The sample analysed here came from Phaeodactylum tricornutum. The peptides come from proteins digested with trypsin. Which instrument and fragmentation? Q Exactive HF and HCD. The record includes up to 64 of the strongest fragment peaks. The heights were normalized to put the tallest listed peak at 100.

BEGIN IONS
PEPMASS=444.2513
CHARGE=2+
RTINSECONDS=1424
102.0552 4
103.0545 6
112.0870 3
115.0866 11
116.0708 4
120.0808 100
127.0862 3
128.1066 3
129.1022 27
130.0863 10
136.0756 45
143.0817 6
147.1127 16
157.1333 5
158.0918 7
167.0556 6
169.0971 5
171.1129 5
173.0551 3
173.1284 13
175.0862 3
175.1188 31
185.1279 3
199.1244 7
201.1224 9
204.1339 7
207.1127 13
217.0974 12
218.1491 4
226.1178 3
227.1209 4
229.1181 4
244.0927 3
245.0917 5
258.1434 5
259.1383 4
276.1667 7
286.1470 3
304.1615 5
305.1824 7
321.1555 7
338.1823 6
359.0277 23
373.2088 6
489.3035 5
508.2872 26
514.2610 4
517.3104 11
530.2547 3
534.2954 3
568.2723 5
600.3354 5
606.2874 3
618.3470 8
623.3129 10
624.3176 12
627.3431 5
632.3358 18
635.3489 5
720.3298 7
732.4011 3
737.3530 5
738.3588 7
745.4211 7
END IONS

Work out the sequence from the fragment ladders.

With m/z 444.2513 and charge 2+, the precursor has a neutral mass of 886.488 Da.

y series, C-terminal end first, starting from the mass of water plus a proton (19.018):
y1 175.1188: +156.1010 = R
y2 276.1667: +101.0479 = T
y4 517.3104: +241.1437 = tentatively L/I + Q, order unknown
y5 632.3358: +115.0254 = D
y6 745.4211: +113.0853 = L/I
The gap from the last y ion to the whole peptide (MH+) is 142.07, which corresponds to a mass that would fit A + A

From these steps alone: (142.07 Da)LD(241.1437 Da)TR. Each L may be isoleucine.

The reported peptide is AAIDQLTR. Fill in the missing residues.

AA accounts for the 142.07 gap (calc. 142.074).
QL accounts for the 241.1437 gap (calc. 241.143).
Peptide mass: 886.487 Da (calculated).

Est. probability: 0.99
Annotation: 112.0870: immonium R-NH3; 115.0866: a2+; 143.0817: b2+; 158.0918: y1-NH3+; 175.1188: y1+; 259.1383: y2-NH3+; 276.1667: y2+; 517.3104: y4+; 632.3358: y5+; 745.4211: y6+